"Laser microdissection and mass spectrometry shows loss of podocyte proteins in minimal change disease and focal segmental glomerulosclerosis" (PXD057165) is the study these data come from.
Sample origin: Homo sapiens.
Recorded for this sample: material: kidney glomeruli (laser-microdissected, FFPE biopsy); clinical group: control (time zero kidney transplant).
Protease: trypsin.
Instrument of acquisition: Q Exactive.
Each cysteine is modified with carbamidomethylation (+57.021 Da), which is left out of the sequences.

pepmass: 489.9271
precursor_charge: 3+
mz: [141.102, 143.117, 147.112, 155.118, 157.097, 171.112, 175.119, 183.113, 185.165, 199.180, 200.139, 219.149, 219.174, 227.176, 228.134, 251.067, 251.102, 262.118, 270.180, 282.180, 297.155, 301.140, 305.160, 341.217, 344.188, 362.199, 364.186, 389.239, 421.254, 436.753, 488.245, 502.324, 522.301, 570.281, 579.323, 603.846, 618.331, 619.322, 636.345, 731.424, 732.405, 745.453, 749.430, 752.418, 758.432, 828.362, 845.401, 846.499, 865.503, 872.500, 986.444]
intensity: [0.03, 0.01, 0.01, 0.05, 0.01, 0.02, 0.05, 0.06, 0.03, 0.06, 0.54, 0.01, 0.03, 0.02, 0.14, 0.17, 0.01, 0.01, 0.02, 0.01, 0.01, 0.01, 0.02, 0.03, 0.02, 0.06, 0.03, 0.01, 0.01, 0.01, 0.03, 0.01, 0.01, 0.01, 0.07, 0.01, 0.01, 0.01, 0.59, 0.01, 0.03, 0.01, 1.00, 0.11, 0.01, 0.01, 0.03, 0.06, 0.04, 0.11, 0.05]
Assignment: LGVIVSAYMHYSK
Estimated probability: 90%
Elemental formula: C68H106N16O18S; Cleavages seen: 5 of 12; Source protein: Tensin-2 (TNS2, Q63HR2); Measured neutral mass: 1466.759 Da; Residues whose order the peaks leave open: L1-G2, I4-V5, S6-A7, Y8-S12
Fragment annotation:
- 147.112: y1
- 828.362: y6
- 986.444: y8
- 171.112: b2
- 270.180: b3
- 143.117: a2